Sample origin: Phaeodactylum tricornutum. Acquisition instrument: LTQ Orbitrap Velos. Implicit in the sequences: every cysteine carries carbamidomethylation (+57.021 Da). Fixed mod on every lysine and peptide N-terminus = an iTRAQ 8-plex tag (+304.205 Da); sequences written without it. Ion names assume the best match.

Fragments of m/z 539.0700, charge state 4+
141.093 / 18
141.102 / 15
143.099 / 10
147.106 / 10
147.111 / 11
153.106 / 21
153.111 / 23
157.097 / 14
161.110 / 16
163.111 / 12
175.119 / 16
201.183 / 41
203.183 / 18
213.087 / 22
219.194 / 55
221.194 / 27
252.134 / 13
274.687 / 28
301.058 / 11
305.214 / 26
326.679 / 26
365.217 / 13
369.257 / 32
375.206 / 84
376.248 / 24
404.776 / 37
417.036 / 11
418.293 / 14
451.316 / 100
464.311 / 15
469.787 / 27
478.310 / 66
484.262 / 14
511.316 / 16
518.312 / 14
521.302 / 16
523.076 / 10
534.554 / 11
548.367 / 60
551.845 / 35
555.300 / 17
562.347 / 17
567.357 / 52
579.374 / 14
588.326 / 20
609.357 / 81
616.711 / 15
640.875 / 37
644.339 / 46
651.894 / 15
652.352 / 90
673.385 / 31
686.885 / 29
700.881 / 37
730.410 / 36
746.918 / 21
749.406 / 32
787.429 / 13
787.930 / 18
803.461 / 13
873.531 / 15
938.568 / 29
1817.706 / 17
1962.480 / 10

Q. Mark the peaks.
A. [(451.316, "y1"), (548.367, "y2"), (274.687, "y2++"), (369.257, "b1++"), (404.776, "b2++"), (746.918, "b7++"), (803.461, "b8++"), (305.214, "cleaved tag")]

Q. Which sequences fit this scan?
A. KAEMMHRLPK, high

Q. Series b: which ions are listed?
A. b1, b2, b7 and b8.